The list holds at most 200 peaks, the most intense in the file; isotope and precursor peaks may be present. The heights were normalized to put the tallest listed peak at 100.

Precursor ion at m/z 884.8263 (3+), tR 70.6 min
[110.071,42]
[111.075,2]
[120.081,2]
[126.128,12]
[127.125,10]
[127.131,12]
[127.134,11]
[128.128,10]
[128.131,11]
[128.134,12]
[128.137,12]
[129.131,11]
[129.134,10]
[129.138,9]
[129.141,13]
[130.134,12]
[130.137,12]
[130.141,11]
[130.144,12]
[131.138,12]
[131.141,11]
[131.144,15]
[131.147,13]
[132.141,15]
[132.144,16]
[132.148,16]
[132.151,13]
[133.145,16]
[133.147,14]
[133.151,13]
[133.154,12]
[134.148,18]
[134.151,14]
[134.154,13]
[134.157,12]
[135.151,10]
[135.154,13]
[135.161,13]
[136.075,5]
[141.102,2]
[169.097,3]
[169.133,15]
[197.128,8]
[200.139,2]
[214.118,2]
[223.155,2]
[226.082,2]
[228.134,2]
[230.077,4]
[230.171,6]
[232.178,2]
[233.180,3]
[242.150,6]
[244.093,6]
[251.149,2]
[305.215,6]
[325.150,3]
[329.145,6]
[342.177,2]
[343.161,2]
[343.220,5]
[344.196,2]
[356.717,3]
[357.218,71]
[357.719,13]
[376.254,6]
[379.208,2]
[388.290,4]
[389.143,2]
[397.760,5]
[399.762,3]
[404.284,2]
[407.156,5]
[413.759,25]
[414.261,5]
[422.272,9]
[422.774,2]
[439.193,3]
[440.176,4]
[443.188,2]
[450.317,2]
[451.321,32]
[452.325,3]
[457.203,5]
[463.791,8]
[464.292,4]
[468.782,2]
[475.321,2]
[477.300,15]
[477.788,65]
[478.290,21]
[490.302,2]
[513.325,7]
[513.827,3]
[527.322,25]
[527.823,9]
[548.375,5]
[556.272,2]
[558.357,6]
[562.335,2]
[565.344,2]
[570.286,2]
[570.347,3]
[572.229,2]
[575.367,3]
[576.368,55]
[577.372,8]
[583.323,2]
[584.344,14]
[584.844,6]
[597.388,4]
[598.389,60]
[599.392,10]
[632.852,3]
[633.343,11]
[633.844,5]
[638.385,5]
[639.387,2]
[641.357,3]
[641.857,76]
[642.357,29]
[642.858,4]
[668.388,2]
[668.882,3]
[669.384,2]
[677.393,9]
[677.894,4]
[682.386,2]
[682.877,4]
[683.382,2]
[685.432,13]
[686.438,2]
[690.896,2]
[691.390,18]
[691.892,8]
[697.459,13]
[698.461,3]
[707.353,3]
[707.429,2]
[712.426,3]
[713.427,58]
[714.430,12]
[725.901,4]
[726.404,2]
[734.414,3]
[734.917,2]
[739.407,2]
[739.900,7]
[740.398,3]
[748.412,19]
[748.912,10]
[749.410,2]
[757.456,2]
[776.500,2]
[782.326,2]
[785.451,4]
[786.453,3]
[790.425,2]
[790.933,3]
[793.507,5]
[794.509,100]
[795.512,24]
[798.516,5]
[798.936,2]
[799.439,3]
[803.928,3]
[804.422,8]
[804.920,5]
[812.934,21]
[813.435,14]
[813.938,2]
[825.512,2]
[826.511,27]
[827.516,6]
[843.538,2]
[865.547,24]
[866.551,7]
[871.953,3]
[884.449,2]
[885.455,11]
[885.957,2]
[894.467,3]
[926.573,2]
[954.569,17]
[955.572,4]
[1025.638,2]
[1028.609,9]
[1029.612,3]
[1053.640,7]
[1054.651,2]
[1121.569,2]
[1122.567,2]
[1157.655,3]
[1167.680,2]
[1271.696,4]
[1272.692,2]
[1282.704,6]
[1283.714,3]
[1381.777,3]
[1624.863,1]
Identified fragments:
| m/z | ion |
|---|---|
| 110.07 | imm(H) |
| 111.08 | imm(H) isotope |
| 120.08 | imm(F) |
| 126.13 | tag reporter |
| 127.13 | tag reporter |
| 127.13 | tag reporter |
| 127.13 | tag reporter |
| 128.13 | tag reporter |
| 128.13 | tag reporter |
| 128.13 | tag reporter |
| 128.14 | tag reporter |
| 129.13 | tag reporter |
| 129.13 | tag reporter |
| 129.14 | tag reporter |
| 129.14 | tag reporter |
| 130.13 | tag reporter |
| 130.14 | tag reporter |
| 130.14 | tag reporter |
| 130.14 | tag reporter |
| 131.14 | tag reporter |
| 131.14 | tag reporter |
| 131.14 | tag reporter |
| 131.15 | tag reporter |
| 132.14 | tag reporter |
| 132.14 | tag reporter |
| 132.15 | tag reporter |
| 132.15 | tag reporter |
| 133.15 | tag reporter |
| 133.15 | tag reporter |
| 133.15 | tag reporter |
| 133.15 | tag reporter |
| 134.15 | tag reporter |
| 134.15 | tag reporter |
| 134.15 | tag reporter |
| 134.16 | tag reporter |
| 135.15 | tag reporter |
| 135.15 | tag reporter |
| 135.16 | tag reporter |
| 136.08 | imm(Y) |
| 141.10 | internal AP-CO |
| 169.10 | internal AP |
| 169.13 | internal PV-CO |
| 197.13 | internal PV |
| 200.14 | internal QV-CO |
| 214.12 | internal VN |
| 223.16 | internal HI-CO |
| 226.08 | internal NE-H2O |
| 228.13 | internal QV |
| 230.08 | internal ND |
| 242.15 | internal IQ |
| 244.09 | internal NE |
| 251.15 | internal HI |
| 305.22 | intact tag |
| 325.15 | internal VNE-H2O |
| 329.15 | internal VND |
| 342.18 | internal QVN |
| 343.16 | internal VNE |
| 344.20 | internal PVF |
| 357.22 | b4 2+ |
| 357.72 | b4 2+ isotope |
| 376.25 | b1 |
| 379.21 | internal HIQ |
| 389.14 | internal NEY-H2O |
| 397.76 | y4 2+ |
| 407.16 | internal NEY |
| 413.76 | b5 2+ |
| 414.26 | b5 2+ isotope |
| 443.19 | internal NDVN |
| 451.32 | y1 |
| 452.33 | y1 isotope |
| 457.20 | internal QVND |
| 468.78 | b6-H2O 2+ |
| 477.30 | b2 |
| 477.79 | b6 2+ |
| 478.29 | b6 2+ isotope |
| 527.32 | b7 2+ |
| 527.82 | b7 2+ isotope |
| 548.38 | a3 |
| 558.36 | b3-H2O |
| 576.37 | b3 |
| 577.37 | b3 isotope |
| 584.34 | b8 2+ |
| 584.84 | b8 2+ isotope |
| 598.39 | y2 |
| 599.39 | y2 isotope |
| 632.85 | b9-H2O 2+ |
| 633.34 | b9-NH3 2+ |
| 633.84 | b9-NH3 2+ isotope |
| 641.86 | b9 2+ |
| 642.36 | b9 2+ isotope |
| 642.86 | b9 2+ 2nd isotope |
| 682.39 | b10-H2O 2+ |
| 682.88 | b10-NH3 2+ |
| 683.38 | b10-NH3 2+ isotope |
| 685.43 | a4 |
| 686.44 | a4 isotope |
| 691.39 | b10 2+ |
| 691.89 | b10 2+ isotope |
| 697.46 | y3 |
| 698.46 | y3 isotope |
| 713.43 | b4 |
| 714.43 | b4 isotope |
| 739.41 | b11-H2O 2+ |
| 739.90 | b11-NH3 2+ |
| 740.40 | b11-NH3 2+ isotope |
| 748.41 | b11 2+ |
| 748.91 | b11 2+ isotope |
| 749.41 | b11 2+ 2nd isotope |
| 776.50 | y4-H2O |
| 794.51 | y4 |
| 795.51 | y4 isotope |
| 798.52 | a5 |
| 803.93 | b12-H2O 2+ |
| 804.42 | b12-NH3 2+ |
| 804.92 | b12-NH3 2+ isotope |
| 812.93 | b12 2+ |
| 813.44 | b12 2+ isotope |
| 813.94 | b12 2+ 2nd isotope |
| 826.51 | b5 |
| 827.52 | b5 isotope |
| 865.55 | y5 |
| 866.55 | y5 isotope |
| 894.47 | b13 2+ |
| 926.57 | a6 |
| 954.57 | b6 |
| 955.57 | b6 isotope |
| 1025.64 | a7 |
| 1028.61 | y6 |
| 1029.61 | y6 isotope |
| 1053.64 | b7 |
| 1054.65 | b7 isotope |
| 1157.66 | y7 |
| 1167.68 | b8 |
| 1271.70 | y8 |
| 1272.69 | y8 isotope |
| 1282.70 | b9 |
| 1283.71 | b9 isotope |
| 1381.78 | b10 |
| 1624.86 | b12 |
Call: (+304.21)-ATVHIQVNDVNEYAPVFK(+304.21) 99%
PTMs: a TMTpro tag on the N-terminus and a TMTpro tag on K18
Precursor mass error: +0.1 ppm
Explained intensity: 90%
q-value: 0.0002
Source protein: Calsyntenin-1 (CLSTN1, O94985)
Measured neutral mass: 2651.457 Da
Residues the ladder does not order: none

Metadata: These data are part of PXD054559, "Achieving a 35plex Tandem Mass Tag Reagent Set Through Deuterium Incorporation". Sampled organism(s): Homo sapiens. Conditions of this sample: material: cells. The digest was prepared with trypsin. Peptides were fragmented with HCD.